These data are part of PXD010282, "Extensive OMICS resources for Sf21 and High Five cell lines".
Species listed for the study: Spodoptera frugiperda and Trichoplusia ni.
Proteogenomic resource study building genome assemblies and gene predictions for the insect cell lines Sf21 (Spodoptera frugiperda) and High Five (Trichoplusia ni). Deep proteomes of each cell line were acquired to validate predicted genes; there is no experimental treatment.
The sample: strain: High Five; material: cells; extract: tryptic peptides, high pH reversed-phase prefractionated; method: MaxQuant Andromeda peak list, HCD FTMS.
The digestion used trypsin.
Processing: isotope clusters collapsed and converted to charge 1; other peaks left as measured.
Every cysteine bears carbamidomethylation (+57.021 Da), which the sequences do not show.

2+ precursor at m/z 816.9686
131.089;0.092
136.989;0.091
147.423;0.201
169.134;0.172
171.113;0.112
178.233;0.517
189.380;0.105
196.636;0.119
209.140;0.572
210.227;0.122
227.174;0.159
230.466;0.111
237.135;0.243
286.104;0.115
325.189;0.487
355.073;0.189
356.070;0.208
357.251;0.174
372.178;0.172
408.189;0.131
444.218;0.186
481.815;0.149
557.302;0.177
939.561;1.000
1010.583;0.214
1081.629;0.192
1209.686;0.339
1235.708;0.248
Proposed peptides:
  INPVQAAPSPISTPIK, 90%
PTMs: none; Chemical formula: C74H125N19O22; Backbone bonds with an ion: 6 of 15; Observed mass: 1631.923 Da; Residues the ladder does not order: I1-P3, P8-T13, P14-K16
Fragment annotation: 939.561 is y9, 325.189 is b3, 1209.686 is y12, 1010.583 is y10, 1081.629 is y11, 357.251 is y3